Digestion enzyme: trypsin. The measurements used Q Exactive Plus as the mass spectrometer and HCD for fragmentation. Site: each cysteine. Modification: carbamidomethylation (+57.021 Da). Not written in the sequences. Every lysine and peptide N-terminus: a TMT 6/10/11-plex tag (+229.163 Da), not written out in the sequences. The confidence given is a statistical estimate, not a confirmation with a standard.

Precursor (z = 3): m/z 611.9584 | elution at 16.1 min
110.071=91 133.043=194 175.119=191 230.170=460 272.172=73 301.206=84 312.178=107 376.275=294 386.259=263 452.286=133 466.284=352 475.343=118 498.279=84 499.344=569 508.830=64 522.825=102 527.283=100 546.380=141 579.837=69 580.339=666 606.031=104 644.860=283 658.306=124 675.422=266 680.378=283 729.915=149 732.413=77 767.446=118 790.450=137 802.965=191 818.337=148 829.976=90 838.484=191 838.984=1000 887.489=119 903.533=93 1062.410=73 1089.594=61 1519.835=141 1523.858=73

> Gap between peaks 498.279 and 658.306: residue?
The residue matching the gap of 160.027 is cysteine (C) with carbamidomethylation, residue mass 160.031.

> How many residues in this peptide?
It has 13 residues.

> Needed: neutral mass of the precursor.
First m/z − 1.00728, then × 3: 1832.853 Da.

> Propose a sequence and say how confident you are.
GVLICDECCSVHR
Match confidence: 0.99
Other candidates: none found

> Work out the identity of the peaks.
175.119 is y1 +R | 312.178 is y2 +H | 498.279 is y4 +SV | 658.306 is y5 +C | 818.337 is y6 +C | 1062.410 is y8 +DE | 386.259 is b2 +GV | 499.344 is b3 +L | 887.489 is b6 +ICD | 110.071 is immonium H | 133.043 is immonium C(cam) | 230.170 is tag ion
Looks chimeric with: ASKGEIDEAVK (3+), giving 376.275 is y1 | 475.343 is y2 | 546.380 is y3 | 675.422 is y4 | 790.450 is y5 | 903.533 is y6 | 1089.594 is y8